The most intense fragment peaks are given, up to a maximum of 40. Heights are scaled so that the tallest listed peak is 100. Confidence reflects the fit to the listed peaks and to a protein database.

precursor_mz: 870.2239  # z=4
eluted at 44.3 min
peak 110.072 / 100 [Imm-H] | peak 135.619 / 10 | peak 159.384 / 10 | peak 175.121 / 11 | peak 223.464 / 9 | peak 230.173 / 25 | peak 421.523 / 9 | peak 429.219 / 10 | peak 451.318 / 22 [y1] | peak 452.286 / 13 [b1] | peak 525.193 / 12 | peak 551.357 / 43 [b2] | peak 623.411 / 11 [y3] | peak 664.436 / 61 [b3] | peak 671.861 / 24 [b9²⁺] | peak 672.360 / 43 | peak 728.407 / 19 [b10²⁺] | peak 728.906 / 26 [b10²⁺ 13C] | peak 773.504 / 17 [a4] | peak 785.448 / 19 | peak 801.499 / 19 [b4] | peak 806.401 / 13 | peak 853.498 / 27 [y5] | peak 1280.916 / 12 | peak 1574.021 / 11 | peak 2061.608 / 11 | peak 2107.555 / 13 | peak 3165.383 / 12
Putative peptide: [TMTpro]-FVIHPESNNLIIIETDHNAYTEATK[TMTpro] - probable
Elemental formula: C144[13C]14H247N35[15N]4O48 | Theoretical neutral mass: 3476.8437 Da | Mass error: +6.6 ppm | Cleavages seen: 9 of 24 | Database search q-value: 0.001 | Species: Mus musculus | Observed mass: 3476.866 Da

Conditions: Sample source (organism): Mus musculus. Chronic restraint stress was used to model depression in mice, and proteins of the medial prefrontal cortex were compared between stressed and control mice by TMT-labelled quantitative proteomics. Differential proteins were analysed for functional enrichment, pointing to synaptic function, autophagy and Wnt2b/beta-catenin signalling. Recorded for this sample: material: medial prefrontal cortex. Proteins were digested with trypsin. Instrument | Orbitrap Fusion Lumos.